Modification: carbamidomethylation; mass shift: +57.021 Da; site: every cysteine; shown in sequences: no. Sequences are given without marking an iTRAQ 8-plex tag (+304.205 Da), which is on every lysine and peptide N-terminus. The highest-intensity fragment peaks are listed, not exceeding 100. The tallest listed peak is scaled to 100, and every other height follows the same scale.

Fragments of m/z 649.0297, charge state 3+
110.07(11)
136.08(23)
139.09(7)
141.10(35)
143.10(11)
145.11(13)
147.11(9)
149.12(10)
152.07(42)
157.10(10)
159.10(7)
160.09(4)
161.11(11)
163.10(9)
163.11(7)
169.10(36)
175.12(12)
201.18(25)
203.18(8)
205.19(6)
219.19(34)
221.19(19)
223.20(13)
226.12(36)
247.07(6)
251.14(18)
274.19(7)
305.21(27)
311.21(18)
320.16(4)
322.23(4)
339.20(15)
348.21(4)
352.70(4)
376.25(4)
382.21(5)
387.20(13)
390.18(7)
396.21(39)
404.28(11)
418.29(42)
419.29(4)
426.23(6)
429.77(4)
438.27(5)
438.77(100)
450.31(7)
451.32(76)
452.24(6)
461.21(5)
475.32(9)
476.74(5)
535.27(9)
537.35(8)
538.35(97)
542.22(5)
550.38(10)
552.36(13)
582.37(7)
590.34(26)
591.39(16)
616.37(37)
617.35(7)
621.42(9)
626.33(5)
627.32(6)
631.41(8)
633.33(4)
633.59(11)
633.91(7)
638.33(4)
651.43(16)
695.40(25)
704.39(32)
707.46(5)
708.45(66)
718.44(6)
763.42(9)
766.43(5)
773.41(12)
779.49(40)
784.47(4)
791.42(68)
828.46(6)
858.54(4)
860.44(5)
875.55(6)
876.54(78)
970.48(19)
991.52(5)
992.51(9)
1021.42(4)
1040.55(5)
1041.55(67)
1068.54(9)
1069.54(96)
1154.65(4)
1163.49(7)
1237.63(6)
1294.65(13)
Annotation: nothing assigned
Proposed sequence: not identified

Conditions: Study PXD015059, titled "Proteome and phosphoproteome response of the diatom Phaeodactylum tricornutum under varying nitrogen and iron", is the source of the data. Taxon: Phaeodactylum tricornutum. Experimental condition: material: cells. Digestion protease: trypsin. The measurements were made on LTQ Orbitrap Velos.